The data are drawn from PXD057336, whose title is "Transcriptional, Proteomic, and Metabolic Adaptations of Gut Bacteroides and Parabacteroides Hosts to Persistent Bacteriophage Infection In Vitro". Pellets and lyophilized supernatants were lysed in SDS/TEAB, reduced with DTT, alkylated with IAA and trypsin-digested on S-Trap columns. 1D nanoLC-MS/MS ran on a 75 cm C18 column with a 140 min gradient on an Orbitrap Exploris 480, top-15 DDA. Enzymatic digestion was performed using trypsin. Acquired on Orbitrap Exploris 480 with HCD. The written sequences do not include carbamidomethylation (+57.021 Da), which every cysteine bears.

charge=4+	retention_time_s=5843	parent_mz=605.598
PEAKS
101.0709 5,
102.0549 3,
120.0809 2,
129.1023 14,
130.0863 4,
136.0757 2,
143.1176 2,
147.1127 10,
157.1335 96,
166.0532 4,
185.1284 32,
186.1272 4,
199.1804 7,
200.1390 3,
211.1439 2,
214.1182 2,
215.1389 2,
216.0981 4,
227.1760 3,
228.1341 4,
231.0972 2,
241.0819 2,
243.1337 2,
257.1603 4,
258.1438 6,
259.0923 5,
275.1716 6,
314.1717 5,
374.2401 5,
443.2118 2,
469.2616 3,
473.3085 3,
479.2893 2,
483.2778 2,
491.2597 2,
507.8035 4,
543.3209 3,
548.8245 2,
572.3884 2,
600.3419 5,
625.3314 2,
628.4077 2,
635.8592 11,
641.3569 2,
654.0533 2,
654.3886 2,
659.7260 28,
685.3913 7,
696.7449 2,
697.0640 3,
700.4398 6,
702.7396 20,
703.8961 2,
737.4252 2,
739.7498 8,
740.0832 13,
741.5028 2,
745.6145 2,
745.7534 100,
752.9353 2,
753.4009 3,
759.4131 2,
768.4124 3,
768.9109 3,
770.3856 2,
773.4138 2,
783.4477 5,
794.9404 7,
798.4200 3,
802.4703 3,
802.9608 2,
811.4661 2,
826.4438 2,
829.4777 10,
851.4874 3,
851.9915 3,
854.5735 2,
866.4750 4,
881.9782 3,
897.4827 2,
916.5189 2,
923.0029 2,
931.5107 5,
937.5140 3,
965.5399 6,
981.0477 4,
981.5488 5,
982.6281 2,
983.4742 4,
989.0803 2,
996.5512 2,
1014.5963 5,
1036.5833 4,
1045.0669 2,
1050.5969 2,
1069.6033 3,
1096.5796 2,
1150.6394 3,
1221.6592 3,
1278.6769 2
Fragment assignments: 147.1127 y1 +K, 275.1716 y2 +Q, 374.2401 y3 +V, 473.3085 y4 +V, 700.4398 y7 +GAV, 829.4777 y8 +E, 479.2893 y9^2 +K, 1014.5963 y10 +G, 507.8035 y10^2, 543.3209 y11^2 +A, 600.3419 y12^2 +N, 635.8592 y13^2 +A, 685.3913 y14^2 +V, 989.0803 y19^2, 659.7260 y19^3, 702.7396 y20^3 +E, 745.7534 y21^3 +E, 783.4477 y22^3 +I, 185.1284 b2 +AI, 314.1717 b3 +E, 443.2118 b4 +E, 937.5140 b8, 469.2616 b8^2, 1050.5969 b9 +I, 129.1023 y1-H2O, 130.0863 y1-NH3, 257.1603 y2-H2O, 258.1438 y2-NH3, 811.4661 y8-H2O, 157.1335 a2, 200.1390 int. VQ-CO, 211.1439 int. PL, 215.1389 int. IE-CO, 228.1341 int. VQ, 231.0972 int. EE-CO, 241.0819 int. EE-H2O, 243.1337 int. IE, 259.0923 int. EE, 101.0709 imm Q, 102.0549 imm E
Peptide: AIEEPLRQIVANAGKEGAVVVQK (near certain)
Chemical formula: C106H183N31O33
Monoisotopic mass: 2418.3595 Da
Backbone bonds with an ion: 17 of 22
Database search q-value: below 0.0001
Precursor neutral mass: 2418.363 Da
Order taken from the database: P5-Q8, G17-V19